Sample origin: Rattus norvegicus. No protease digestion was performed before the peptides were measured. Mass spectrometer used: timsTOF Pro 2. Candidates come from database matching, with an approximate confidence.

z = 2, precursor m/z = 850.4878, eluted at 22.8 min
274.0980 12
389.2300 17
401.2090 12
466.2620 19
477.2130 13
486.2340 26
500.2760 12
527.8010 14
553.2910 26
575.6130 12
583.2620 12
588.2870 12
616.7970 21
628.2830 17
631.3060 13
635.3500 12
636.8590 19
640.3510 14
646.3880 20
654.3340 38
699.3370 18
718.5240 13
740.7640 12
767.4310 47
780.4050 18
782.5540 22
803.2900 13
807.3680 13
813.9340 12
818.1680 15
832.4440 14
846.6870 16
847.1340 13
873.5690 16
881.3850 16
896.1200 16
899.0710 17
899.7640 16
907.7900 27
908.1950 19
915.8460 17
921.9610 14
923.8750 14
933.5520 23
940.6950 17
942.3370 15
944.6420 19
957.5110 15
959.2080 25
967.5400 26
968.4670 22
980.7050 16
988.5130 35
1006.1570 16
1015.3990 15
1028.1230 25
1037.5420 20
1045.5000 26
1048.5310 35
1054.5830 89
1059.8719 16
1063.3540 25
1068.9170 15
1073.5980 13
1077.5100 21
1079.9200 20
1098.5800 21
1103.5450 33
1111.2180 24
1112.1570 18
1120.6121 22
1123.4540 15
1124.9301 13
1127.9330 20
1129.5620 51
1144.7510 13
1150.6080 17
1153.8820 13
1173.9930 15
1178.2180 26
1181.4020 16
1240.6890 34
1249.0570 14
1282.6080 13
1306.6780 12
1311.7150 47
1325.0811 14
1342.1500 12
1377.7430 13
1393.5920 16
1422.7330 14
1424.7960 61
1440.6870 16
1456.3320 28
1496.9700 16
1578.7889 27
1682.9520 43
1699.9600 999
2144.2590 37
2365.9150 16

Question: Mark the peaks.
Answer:
y3: 466.26
y4: 553.29
y5: 654.33
y6: 767.43
y8: 967.54
y9: 1054.58
y9 2+: 527.80
y11: 1240.69
y12: 1311.72
y13: 1424.80
b6: 646.39
b9: 933.55
y9-NH3: 1037.54
precursor: 1699.96

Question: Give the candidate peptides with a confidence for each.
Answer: KFLASVSTVLTSKYR - confident, 99%

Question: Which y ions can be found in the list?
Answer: y3, y4, y5, y6, y8, y9, y11, y12 and y13.

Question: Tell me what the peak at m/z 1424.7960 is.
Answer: The peak at m/z 1424.7960 is the ion y13, which here means the last 13 residues (LASVSTVLTSKYR), charge 1+.